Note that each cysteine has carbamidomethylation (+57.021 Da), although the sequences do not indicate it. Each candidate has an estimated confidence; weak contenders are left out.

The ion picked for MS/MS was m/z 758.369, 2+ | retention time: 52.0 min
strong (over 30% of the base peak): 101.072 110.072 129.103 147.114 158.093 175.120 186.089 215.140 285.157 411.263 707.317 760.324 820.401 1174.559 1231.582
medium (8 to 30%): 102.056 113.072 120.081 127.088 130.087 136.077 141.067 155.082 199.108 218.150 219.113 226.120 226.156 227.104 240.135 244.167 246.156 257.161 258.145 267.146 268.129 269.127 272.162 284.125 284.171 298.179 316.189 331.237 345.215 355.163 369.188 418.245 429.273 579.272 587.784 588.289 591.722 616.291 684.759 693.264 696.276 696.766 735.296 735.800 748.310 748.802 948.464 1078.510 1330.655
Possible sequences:
- NAVGPEQICETAAR (0.99)
PTMs: only the fixed ones
Chemical formula: C61H102N20O23S
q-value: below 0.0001
Measured neutral mass: 1514.723 Da
Matched peaks: Imm-Q at 101.072, Imm-E at 102.056, a(2) at 158.093, y(1) at 175.120, b(2) at 186.089, y(2) at 246.156, a(3) at 257.161, b(3)-H2O at 267.146, b(3)-NH3 at 268.129, int(GPE) at 284.125, b(3) at 285.157, int(PEQ) at 355.163, y(4) at 418.245, y(10)-NH3(2+) at 579.272, y(10)(2+) at 587.784, y(10)(2+)+i at 588.289, y(11)(2+) at 616.291, y(6) at 707.317, y(7) at 820.401, y(8) at 948.464, y(10) at 1174.559, y(11) at 1231.582, y(12) at 1330.655

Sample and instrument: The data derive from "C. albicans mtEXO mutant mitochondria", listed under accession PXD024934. The sample was taken from Candida albicans. Recorded for this sample: material: isolated mitochondria; extract: FASP trypsin digest. Protease: trypsin. Data were collected with HCD fragmentation on LTQ Orbitrap Elite.